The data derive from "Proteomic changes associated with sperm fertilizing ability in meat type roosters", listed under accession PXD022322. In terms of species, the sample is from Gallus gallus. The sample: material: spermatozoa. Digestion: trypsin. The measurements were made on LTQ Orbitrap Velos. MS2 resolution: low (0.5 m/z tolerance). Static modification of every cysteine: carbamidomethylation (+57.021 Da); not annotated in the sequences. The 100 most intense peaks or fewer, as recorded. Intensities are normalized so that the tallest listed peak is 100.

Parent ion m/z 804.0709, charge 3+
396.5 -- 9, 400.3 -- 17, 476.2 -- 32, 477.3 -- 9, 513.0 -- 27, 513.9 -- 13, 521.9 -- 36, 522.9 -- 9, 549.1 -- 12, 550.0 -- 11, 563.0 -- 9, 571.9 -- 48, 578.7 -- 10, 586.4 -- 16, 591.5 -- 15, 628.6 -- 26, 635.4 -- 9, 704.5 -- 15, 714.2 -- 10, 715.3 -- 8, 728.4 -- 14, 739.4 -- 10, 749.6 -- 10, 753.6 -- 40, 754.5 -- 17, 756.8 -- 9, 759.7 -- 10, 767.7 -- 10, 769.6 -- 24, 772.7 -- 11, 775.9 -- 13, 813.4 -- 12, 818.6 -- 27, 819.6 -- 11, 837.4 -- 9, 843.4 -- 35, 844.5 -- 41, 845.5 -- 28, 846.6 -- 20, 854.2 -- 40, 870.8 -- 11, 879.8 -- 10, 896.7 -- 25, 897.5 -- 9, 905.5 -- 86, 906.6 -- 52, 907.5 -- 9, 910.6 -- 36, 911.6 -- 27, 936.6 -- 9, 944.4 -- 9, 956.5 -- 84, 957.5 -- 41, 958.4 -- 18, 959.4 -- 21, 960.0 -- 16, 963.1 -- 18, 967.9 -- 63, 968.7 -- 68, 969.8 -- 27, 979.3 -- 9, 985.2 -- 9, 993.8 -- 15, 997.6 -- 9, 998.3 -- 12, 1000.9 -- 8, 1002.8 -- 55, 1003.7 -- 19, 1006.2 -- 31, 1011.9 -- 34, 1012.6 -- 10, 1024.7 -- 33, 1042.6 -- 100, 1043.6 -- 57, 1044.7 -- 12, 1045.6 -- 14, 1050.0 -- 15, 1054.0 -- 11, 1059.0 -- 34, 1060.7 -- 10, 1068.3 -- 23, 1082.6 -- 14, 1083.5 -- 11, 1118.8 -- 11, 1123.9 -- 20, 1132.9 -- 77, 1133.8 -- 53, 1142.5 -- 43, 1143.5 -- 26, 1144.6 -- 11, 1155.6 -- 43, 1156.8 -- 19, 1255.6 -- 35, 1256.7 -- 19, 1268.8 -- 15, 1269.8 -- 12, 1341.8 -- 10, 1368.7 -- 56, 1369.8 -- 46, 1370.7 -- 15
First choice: RQDNAEELWLLHSNIDSIEK (99%)
PTMs: none
Molecular formula: C104H164N30O36
Calculated monoisotopic mass: 2409.1925 Da
Precursor error: -0.7 ppm
Explained intensity: 55%
Observed mass: 2409.191 Da
Residues the ladder does not order: R1-D3, N4-E7
Peaks accounted for: 476.2 -> y(4); 591.5 -> y(5); 704.5 -> y(6); 818.6 -> y(7); 905.5 -> y(8); 1042.6 -> y(9); 521.9 -> y(9)++; 1155.6 -> y(10); 728.4 -> y(12)++; 1006.2 -> y(17)++; 400.3 -> b(3); 843.4 -> b(7); 956.5 -> b(8); 1142.5 -> b(9); 571.9 -> b(9)++; 1255.6 -> b(10); 628.6 -> b(10)++; 1368.7 -> b(11); 753.6 -> b(12)++; 854.2 -> b(14)++; 910.6 -> b(15)++; 967.9 -> b(16)++; 1011.9 -> b(17)++; 1068.3 -> b(18)++; 1132.9 -> b(19)++; 477.3 -> y(4) isotope; 819.6 -> y(7) isotope; 906.6 -> y(8) isotope; 957.5 -> b(8) isotope; 1043.6 -> y(9) isotope; 1143.5 -> b(9) isotope; 1156.8 -> y(10) isotope; 1256.7 -> b(10) isotope; 1369.8 -> b(11) isotope